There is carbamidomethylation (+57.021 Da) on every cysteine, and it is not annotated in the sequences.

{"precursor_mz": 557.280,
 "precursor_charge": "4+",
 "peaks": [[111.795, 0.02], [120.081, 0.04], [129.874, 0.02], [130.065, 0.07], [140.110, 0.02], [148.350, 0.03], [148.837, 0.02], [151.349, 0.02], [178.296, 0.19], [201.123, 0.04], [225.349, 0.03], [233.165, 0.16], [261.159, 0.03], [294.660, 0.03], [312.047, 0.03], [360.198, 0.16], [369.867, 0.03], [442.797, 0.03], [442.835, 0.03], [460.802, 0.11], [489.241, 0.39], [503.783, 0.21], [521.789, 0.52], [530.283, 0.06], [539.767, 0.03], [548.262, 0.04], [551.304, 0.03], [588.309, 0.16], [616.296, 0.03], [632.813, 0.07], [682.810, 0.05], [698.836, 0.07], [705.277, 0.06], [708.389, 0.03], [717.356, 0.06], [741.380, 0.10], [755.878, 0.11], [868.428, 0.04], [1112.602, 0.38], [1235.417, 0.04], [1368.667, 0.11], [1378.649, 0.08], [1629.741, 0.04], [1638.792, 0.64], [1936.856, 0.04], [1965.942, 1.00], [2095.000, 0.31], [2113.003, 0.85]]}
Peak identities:
- 1965.94: y18
- 2113.00: y19
- 1638.79: b15
- 489.24: y4
- 1112.60: y10-NH3
- 2095.00: y19-H2O
- 233.17: a2
- 588.31: y5
- 360.20: y3
- 1378.65: b13-H2O
- 717.36: y6
- 868.43: y16 2+
- 120.08: imm. F
- 201.12: int SI
- 294.66: y5 2+
- 261.16: b2
Matches:
- IFTEDGVSIPVTVIEVEANR, carrying a calcium ion in place of two protons (+37.947 Da) at an undetermined site 0.40

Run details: The proteins underwent trypsin digestion. These spectra were measured on Orbitrap Fusion Lumos. The software merged each recognised isotope cluster into one peak at charge 1.